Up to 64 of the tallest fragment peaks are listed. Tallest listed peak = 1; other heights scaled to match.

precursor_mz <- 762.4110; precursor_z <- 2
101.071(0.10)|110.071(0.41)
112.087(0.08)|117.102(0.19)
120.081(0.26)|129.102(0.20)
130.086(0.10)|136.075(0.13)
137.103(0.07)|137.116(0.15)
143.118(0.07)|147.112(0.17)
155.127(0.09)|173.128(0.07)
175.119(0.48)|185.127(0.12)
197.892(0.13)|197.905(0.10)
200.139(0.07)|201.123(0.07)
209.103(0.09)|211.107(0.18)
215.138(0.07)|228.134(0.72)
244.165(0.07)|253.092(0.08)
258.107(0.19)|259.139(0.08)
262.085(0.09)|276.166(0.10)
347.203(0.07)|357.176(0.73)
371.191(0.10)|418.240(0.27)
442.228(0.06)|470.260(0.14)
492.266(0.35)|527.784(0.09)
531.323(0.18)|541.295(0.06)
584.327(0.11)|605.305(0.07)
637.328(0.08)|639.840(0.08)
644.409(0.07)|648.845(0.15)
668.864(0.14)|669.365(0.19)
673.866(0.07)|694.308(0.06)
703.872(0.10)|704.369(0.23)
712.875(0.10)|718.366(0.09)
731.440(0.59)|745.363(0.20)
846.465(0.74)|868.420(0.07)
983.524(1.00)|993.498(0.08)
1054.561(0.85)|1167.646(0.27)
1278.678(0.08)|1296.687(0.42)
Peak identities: y1 +R 175.119, y2 +T 276.166, y3 +A 347.203, y4 +A 418.240, y5 +I 531.323, y6 +L 644.409, y7 +S 731.440, y8 +D 846.465, y9 +H 983.524, y9(2+) 492.266, y10 +A 1054.561, y10(2+) 527.784, y11 +L 1167.646, y11(2+) 584.327, y12 +E 1296.687, y12(2+) 648.845, y13(2+) +Q 712.875, b2 +VQ 228.134, b3 +E 357.176, b4 +L 470.260, b5 +A 541.295, b9 993.498, y2-NH3 259.139, y12-H2O 1278.678, y12-H2O(2+) 639.840, y13-H2O(2+) 703.872, y13-NH3(2+) 704.369, b2-NH3 211.107, a2 200.139, internal SL-CO 173.128, internal LA 185.127, internal SL 201.123, internal AH 209.103, internal HD 253.092, internal QE 258.107, internal QEL 371.191, internal QELA 442.228, immonium Q 101.071, immonium H 110.071, immonium R-NH3 112.087
Putative IDs:
1) VQELAHDSLIAATR, near certain, 99%
Mods: none
Theoretical neutral mass: 1522.8104 Da
Precursor mass error: -1.9 ppm
Cleavages seen: 13 of 13

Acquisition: Taxonomy: Homo sapiens. Conditions of this sample: strain: HEK293; material: cells; extract: total proteome; method: SILAC labelling; fraction: 01. The digesting enzyme was trypsin. For these spectra the fragmentation method was HCD.